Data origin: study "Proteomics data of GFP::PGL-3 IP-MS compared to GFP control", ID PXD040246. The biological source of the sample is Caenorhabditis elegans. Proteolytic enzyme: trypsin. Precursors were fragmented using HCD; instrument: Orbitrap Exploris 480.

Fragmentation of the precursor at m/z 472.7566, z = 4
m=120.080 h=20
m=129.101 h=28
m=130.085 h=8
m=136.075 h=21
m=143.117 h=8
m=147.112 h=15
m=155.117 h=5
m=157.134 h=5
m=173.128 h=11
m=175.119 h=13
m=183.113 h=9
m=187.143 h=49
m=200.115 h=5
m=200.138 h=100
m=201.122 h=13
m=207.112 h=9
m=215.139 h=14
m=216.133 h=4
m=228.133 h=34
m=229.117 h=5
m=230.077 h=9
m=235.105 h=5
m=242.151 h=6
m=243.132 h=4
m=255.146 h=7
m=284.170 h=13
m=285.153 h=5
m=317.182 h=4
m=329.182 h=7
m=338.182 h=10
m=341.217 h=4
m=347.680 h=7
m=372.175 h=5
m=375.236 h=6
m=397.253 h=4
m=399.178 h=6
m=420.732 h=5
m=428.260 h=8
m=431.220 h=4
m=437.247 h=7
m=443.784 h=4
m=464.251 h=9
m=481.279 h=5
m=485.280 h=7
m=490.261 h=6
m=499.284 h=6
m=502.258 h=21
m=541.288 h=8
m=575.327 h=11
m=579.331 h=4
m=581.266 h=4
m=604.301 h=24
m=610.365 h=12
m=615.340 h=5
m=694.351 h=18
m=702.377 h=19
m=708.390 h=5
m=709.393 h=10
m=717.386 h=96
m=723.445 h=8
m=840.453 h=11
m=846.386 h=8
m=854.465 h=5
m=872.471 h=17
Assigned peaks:
* 147.112 = y_1 +K
* 284.170 = y_2 +H
* 397.253 = y_3 +I
* 610.365 = y_5 +NV
* 723.445 = y_6 +I
* 541.288 = y_9++ +DNE
* 201.122 = b_2 +LS
* 338.182 = b_3 +H
* 437.247 = b_4 +V
* 579.331 = b_6 +AA
* 694.351 = b_7 +D
* 347.680 = b_7++
* 129.101 = y_1-H2O
* 130.085 = y_1-NH3
* 717.386 = y_13-H2O++
* 183.113 = b_2-H2O
* 173.128 = a_2
* 242.151 = int. VAA
Leading candidate: LSHVAADIDNEINVIHK
Chance of being right: 0.90
Theoretical neutral mass: 1886.9850 Da
Precursor mass error: +6.5 ppm
Explained intensity: 33%
Cleavages seen: 11 of 16
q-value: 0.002
Protein: U4/U6 small nuclear ribonucleoprotein Prp31 (prp-31, Q9N592)
Protein positions: 105-121
Order taken from the database: L1-S2, D9-E11, N13-V14